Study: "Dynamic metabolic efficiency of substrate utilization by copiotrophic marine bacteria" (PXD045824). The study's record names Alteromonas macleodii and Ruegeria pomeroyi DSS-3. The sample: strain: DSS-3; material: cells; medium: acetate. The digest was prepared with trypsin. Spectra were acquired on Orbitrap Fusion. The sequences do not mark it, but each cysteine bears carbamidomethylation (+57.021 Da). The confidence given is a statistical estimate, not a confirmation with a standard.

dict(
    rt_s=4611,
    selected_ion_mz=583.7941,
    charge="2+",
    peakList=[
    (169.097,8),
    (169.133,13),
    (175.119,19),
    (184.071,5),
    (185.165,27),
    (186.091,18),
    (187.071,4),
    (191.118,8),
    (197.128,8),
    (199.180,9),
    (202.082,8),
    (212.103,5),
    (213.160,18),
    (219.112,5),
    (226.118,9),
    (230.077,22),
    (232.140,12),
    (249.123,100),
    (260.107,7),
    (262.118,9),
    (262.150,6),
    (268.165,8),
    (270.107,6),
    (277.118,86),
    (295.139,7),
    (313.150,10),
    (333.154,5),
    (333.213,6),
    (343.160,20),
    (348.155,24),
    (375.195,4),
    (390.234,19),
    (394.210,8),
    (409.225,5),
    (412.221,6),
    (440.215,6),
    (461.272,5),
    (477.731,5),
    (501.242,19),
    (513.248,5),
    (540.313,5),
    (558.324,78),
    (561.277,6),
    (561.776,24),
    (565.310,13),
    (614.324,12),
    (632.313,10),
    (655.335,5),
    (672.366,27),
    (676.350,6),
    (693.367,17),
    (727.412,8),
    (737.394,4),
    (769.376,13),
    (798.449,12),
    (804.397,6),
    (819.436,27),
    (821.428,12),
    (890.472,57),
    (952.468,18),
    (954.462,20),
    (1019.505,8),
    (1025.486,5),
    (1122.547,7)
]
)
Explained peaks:
249.12	a2
277.12	b2
558.32	y6
890.47	y9
672.37	y7
819.44	y8
348.16	b3
390.23	y4
313.15	internal PAGS
262.12	internal FN
226.12	internal PAG
1019.51	y10
191.12	internal AF-CO
169.10	internal PA
412.22	internal PAGSV
333.21	y3
540.31	y6-H2O
219.11	internal AF
212.10	internal NP
461.27	y5
655.34	y7-NH3
333.15	internal AFN
Proposed peptide: FEAFNPAGSVK (0.99)
Modifications: none
Calculated mass: 1165.5768 Da
Share of listed intensity explained: 53%
Backbone bonds with an ion: 8 of 10
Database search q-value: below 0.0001
Source protein: Cysteine synthase B (cysK, Q5LR83)
Residues: 41-51
Order not fixed by the main ion series: S9-K11
Likely also present: LVMQQGVFSR [z=2] - y1 175.12, b2 213.16, y2 262.15, y5 565.31, y6 693.37, y7 821.43, y8 952.47